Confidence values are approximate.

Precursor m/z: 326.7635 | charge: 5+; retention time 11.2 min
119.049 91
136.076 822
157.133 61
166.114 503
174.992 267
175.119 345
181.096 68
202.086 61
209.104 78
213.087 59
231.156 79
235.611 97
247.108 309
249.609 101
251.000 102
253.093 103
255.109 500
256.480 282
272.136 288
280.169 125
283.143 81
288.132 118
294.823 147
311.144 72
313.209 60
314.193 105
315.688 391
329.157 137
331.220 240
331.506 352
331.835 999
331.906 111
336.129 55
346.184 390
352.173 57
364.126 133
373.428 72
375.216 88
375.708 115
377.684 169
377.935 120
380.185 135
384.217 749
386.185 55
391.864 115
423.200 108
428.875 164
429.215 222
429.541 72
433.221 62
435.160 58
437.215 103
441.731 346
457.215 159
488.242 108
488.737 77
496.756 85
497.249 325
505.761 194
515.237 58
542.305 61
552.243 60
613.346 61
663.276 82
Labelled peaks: y1 +R (175.119) | y2 +R (331.220) | y2²⁺ (166.114) | y4²⁺ +ID (280.169) | y5²⁺ +A (315.688) | y6²⁺ +H (384.217) | y6³⁺ (256.480) | y7²⁺ +D (441.731) | y7³⁺ (294.823) | y8²⁺ +Q (505.761) | y9³⁺ +Y (391.864) | b2 +DR (272.136) | b3 +G (329.157) | b4 +Q (457.215) | y2-H2O (313.209) | y2-NH3 (314.193) | y4-NH3 (542.305) | y5-NH3 (613.346) | y6-H2O²⁺ (375.216) | y6-NH3²⁺ (375.708) | y7-NH3²⁺ (433.221) | y8-H2O²⁺ (496.756) | y8-NH3²⁺ (497.249) | b2-NH3 (255.109) | b3-H2O (311.144) | int. HA (209.104) | int. DH (253.093) | int. DHAI (437.215) | imm Y (136.076)
Potential peptides:
  DRGQYQDHAIDRR | 99%
Mods: none
Theoretical neutral mass: 1628.7768 Da
Matched intensity: 56%
Cleavages seen: 10 of 12
Protein: Scaffold attachment factor B2 (SAFB2, Q14151)
Residues: 772-784
Order taken from the database: D1-R2, I10-D11

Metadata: organism=Homo sapiens. Peptides were generated by digestion with trypsin. Precursors were fragmented using HCD.